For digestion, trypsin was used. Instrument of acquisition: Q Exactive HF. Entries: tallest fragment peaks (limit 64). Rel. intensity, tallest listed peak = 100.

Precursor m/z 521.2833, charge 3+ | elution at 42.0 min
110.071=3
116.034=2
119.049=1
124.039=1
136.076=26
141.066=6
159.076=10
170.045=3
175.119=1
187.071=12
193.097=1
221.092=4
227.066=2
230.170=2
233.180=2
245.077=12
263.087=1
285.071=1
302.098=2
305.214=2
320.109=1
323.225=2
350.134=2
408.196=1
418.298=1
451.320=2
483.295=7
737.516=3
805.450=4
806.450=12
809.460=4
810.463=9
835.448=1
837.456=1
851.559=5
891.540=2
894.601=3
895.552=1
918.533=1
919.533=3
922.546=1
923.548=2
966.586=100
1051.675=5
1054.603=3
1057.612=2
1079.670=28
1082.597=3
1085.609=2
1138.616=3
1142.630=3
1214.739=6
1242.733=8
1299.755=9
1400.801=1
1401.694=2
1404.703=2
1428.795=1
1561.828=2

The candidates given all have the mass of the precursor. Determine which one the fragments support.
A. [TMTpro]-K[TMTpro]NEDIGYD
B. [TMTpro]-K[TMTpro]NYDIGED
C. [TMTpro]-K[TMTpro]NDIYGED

C

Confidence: secure
Ion assignments:
  116.034 y1-H2O
  136.076 imm(Y)
  159.076 internal GE-CO
  187.071 internal GE
  193.097 internal YG-CO
  221.092 internal YG
  245.077 y2-H2O
  263.087 y2
  302.098 y3-H2O
  305.214 intact tag
  320.109 y3
  350.134 internal YGE
  737.516 b1
  851.559 b2
  966.586 b3
  1051.675 a4
  1079.670 b4
  1214.739 a5
  1242.733 b5
  1299.755 b6
  1400.801 a7
  1428.795 b7
  1561.828 precursor